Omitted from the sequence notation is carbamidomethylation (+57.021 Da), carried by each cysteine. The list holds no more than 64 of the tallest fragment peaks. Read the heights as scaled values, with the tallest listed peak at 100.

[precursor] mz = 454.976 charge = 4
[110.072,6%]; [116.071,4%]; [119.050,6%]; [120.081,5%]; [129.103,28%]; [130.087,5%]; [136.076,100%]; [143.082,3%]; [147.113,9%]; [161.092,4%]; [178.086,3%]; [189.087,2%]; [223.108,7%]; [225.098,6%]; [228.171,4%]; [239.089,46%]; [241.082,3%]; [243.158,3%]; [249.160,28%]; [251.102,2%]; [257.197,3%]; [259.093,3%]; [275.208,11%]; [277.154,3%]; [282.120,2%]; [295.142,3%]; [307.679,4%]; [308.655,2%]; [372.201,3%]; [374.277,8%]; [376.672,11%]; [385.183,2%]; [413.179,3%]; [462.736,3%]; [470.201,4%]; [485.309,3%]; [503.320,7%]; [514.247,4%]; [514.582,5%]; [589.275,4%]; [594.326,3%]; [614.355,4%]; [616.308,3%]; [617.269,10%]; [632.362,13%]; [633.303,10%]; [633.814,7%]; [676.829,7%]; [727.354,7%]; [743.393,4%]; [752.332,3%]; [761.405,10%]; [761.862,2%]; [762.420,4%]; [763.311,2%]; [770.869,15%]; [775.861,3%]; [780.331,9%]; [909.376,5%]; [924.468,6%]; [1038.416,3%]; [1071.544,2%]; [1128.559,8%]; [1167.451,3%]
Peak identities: 147.113 y1 +K, 275.208 y2 +K, 374.277 y3 +V, 503.320 y4 +E, 632.362 y5 +E, 761.405 y6 +E, 924.468 y7 +Y, 462.736 y7²⁺, 1071.544 y8 +F, 1128.559 y9 +G, 676.829 y11²⁺ +SH, 727.354 y12²⁺ +T, 770.869 y13²⁺ +S, 514.247 y13³⁺, 277.154 b2 +LY, 129.103 y1-H2O, 130.087 y1-NH3, 257.197 y2-H2O, 485.309 y4-H2O, 243.158 y4-H2O²⁺, 614.355 y5-H2O, 307.679 y5-H2O²⁺, 743.393 y6-H2O, 372.201 y6-H2O²⁺, 761.862 y13-H2O²⁺, 249.160 a2, 161.092 int(ST-CO), 189.087 int(ST), 223.108 int(YS-CO), 225.098 int(SH), 228.171 int(VK), 241.082 int(EE-H2O), 251.102 int(YS), 259.093 int(EE), 282.120 int(SHG), 413.179 int(STSH), 110.072 Imm-H, 120.081 Imm-F, 136.076 Imm-Y, 514.582 y13³⁺+i
Candidates:
1. LYSTSHGFYEEEVKK (prob. 99%)
Formula: C83H121N19O27
Protein: Ethylmalonyl-CoA decarboxylase (ECHDC1, Q9NTX5)
Location: 31-45
Measured neutral mass: 1815.875 Da
Residues whose order the peaks leave open: L1-Y2, S5-H6

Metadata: Organism: Homo sapiens. Ions fragmented via HCD.